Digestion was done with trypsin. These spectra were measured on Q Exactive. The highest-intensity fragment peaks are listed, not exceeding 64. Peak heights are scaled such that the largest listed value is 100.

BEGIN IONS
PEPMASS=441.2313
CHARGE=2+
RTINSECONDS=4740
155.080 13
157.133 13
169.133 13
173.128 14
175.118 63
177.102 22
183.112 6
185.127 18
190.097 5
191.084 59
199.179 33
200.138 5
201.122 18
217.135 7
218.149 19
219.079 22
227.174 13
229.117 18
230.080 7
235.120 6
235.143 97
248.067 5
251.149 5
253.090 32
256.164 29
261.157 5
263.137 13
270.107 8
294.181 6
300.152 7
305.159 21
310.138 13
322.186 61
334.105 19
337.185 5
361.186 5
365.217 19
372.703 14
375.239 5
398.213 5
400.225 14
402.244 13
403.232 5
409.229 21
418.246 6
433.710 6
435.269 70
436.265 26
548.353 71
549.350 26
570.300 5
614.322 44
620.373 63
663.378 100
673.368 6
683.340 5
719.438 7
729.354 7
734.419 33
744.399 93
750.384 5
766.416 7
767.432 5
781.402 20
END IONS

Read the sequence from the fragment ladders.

Precursor m/z = 441.2313, charge = 2+, neutral mass = 880.448 Da.

In the y series, reading runs from the C-terminus and begins at water plus a proton (19.018):
y1 175.118: +156.100 = R
y2 322.186: +147.068 = F
y3 435.269: +113.083 = L/I
y4 548.353: +113.084 = L/I
y5 663.378: +115.025 = D
y6 734.419: +71.041 = A
From the final y ion to the full peptide (MH+): 147.04 = M(+15.99)

Take a proton (1.007) as the start and read the b series from the N-terminus:
b2 219.079: +218.072 = a gap consistent with A + M(+15.99), or M + S
b3 334.105: +115.026 = D

The matching peptide is M[Oxidation]ADILFR; 880.448 Da is its calculated mass. Telling L from I takes more than these masses.

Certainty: 0.99
Ion assignments: 663.38 -> y5 | 548.35 -> y4 | 435.27 -> y3 | 175.12 -> y1 | 322.19 -> y2 | 191.08 -> a2 | 734.42 -> y6 | 219.08 -> b2 | 305.16 -> y2-NH3 | 409.23 -> p-CH4SO++ | 334.11 -> b3 | 155.08 -> b2-CH4SO | 270.11 -> b3-CH4SO | 300.15 -> ADI internal | 418.25 -> y3-NH3